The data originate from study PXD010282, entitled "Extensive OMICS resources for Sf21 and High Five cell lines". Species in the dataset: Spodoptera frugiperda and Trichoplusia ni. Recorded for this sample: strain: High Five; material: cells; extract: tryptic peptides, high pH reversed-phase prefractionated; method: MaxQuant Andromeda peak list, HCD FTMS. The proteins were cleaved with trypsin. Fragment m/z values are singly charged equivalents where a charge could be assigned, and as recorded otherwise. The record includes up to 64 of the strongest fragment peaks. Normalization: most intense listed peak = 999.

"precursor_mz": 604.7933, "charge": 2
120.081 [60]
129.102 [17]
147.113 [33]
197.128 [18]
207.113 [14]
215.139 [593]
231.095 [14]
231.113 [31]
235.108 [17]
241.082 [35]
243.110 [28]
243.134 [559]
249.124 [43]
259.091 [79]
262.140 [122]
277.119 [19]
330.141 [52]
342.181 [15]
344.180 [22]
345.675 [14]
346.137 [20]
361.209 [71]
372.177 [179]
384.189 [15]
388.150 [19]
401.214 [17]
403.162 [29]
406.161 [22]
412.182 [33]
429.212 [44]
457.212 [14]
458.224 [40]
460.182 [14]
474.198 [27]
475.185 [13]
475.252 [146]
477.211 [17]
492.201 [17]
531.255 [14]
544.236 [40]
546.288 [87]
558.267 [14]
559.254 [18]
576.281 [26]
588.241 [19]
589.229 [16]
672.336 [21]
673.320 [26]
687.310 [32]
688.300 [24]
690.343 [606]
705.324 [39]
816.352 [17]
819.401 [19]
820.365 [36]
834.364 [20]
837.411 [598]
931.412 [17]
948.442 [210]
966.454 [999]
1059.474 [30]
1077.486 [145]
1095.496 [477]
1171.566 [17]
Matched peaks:
147.113 → y1 +K
262.140 → y2 +D
361.209 → y3 +V
475.252 → y4 +N
546.288 → y5 +A
690.343 → y7 +SG
345.675 → y7^2
837.411 → y8 +F
966.454 → y9 +E
1095.496 → y10 +E
243.134 → b2 +IE
372.177 → b3 +E
129.102 → y1-18
458.224 → y4-17
672.336 → y7-18
673.320 → y7-17
819.401 → y8-18
948.442 → y9-18
1077.486 → y10-18
215.139 → a2
344.180 → a3
207.113 → internal FS-28
235.108 → internal FS
241.082 → internal EE-18
243.110 → internal GAN
249.124 → internal EF-28
259.091 → internal EE
277.119 → internal EF
330.141 → internal SGAN
388.150 → internal EEF-18
406.161 → internal EEF
120.081 → F immonium
Likeliest peptide: IEEFSGANVDK, secure, 99%
Modifications: none
Formula: C52H81N13O20
Backbone bonds with an ion: 9 of 10
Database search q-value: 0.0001
Neutral mass: 1207.572 Da